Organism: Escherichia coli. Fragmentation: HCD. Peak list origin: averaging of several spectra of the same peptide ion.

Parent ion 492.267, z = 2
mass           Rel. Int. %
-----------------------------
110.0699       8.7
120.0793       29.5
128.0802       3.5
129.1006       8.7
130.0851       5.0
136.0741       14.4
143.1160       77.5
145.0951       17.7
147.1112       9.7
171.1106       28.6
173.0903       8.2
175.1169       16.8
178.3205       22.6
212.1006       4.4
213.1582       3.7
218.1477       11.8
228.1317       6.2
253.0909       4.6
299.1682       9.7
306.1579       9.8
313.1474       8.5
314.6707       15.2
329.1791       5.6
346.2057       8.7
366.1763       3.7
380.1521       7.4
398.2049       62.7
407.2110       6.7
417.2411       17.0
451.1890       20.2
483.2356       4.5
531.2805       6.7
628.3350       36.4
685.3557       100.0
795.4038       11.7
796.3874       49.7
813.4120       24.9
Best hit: AVQGPNAQAK
Confidence: secure
Calculated monoisotopic mass: 982.5196 Da
Cleavages seen: 8 of 9
Protein match: Aminomethyltransferase (gcvT, P27248)
Protein's organism: Escherichia coli
Identified fragments:
y7+: 685.3557
a2+: 143.1160
y8-NH3+: 796.3874
y6+: 628.3350
b2+: 171.1106
y8+: 813.4120
y4+: 417.2411
y6++: 314.6707
y2+: 218.1477
y6-NH3++: 306.1579
b3+: 299.1682
y1+: 147.1112
y1-H2O+: 129.1006
y3+: 346.2057
y8++: 407.2110
y5+: 531.2805
int. VQ: 228.1317
y3-NH3+: 329.1791
y1-NH3+: 130.0851
int. PN: 212.1006